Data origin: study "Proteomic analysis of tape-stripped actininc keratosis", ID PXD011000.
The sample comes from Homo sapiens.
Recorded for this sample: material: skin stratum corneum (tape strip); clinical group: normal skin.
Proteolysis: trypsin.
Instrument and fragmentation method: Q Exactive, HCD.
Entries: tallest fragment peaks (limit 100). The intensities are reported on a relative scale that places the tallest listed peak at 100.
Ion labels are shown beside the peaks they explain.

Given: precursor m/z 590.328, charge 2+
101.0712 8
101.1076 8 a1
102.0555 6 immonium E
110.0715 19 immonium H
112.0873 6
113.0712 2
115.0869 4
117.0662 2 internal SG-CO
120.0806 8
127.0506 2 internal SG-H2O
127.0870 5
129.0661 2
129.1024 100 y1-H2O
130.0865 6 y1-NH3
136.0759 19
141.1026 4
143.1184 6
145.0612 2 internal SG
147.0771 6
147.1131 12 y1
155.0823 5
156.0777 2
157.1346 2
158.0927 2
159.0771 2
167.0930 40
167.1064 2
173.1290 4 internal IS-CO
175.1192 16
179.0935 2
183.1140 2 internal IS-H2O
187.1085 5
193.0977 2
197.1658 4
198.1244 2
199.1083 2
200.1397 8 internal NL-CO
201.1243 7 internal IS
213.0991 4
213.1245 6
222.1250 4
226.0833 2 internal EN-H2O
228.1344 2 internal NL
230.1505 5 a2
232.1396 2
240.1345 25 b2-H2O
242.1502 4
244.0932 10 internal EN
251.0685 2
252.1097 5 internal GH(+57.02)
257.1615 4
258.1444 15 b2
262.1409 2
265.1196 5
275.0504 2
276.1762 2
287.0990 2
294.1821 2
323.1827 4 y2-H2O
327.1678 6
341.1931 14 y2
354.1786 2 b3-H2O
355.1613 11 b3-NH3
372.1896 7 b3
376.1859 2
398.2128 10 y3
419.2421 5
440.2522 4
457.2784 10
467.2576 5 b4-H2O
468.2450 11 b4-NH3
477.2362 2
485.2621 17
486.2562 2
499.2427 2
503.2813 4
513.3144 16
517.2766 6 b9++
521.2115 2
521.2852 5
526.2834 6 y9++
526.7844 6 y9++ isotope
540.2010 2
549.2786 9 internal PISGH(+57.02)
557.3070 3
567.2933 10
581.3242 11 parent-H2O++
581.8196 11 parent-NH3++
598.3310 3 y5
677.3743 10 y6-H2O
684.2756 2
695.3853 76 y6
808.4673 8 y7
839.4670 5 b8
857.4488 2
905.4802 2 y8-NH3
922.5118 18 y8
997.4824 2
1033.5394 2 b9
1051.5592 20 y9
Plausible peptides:
  KENLPISGH(+57.02)K, 90%
Modifications: carbamidomethylation on H9 | Chemical formula: C51H86N16O16 | Calculated monoisotopic mass: 1178.6408 Da | From protein: Filaggrin (FLG, P20930) | Taxon: Homo sapiens | Observed mass: 1178.641 Da | Order taken from the database: I6-S7